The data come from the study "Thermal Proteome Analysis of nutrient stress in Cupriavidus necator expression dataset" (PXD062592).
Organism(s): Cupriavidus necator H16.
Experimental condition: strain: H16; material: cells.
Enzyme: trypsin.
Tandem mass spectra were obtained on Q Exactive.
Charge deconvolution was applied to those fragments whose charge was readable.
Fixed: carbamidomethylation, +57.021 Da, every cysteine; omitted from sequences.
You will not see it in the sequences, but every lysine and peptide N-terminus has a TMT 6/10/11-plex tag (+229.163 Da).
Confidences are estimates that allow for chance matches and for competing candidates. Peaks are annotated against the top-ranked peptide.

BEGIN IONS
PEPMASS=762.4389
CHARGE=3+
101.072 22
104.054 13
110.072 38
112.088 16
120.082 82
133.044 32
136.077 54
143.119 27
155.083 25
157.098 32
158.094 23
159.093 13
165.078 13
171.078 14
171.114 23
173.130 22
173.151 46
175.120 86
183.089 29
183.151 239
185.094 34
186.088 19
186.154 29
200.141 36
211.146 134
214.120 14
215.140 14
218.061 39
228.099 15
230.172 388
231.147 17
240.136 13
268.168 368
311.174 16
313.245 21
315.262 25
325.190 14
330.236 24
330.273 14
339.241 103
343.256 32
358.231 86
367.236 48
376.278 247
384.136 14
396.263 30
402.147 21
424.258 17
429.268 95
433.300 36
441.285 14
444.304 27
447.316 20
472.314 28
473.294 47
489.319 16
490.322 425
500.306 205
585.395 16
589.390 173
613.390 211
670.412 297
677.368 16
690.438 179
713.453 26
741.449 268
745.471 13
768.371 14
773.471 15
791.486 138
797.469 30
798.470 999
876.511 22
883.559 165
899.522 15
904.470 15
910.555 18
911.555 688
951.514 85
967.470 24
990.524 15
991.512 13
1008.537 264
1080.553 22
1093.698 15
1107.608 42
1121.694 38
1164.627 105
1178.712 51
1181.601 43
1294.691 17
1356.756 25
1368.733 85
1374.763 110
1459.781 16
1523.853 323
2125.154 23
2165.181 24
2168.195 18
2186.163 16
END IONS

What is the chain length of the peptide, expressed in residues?
Its length is 19 residues.

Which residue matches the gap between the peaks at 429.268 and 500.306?
Here the gap is 71.038, a match for alanine (A) with its residue mass of 71.037.

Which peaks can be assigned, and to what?
101.072: Q immonium
133.044: C(cam) immonium
143.119: internal LG-CO
157.098: internal GV
171.114: internal LG
183.151: internal LP-CO
186.088: internal GAG
211.146: internal LP
214.120: internal VN
218.061: internal GC
230.172: tag ion
268.168: internal GLP
330.236: a1+
358.231: b1+
367.236: internal PLGV
376.278: y1+
424.258: internal PLGVG
429.268: b2+
472.314: a3+
473.294: y2-NH3+
490.322: y2+
500.306: b3+
585.395: a4+
589.390: y3+
613.390: b4+
670.412: b5+
690.438: y4+
713.453: a6+
741.449: b6+
773.471: y5-H2O+
791.486: y5+
798.470: b7+
883.559: a8+
911.555: b8+
951.514: y6+
990.524: y7-H2O+
991.512: y7-NH3+
1008.537: y7+
1093.698: a10+
1107.608: y8+
1121.694: b10+
1164.627: y9+
1178.712: b11+
1356.756: y11-H2O+
1374.763: y11+

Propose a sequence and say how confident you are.
QAALGAGLPLGVGCTTVNK (99%)

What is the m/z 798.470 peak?
Peak at m/z 798.470, assigned b7+: the first 7 residues (QAALGAG), charge 1+.

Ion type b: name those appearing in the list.
b1, b2, b3, b4, b5, b6, b7, b8, b10 and b11.

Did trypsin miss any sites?
Missed sites: 0.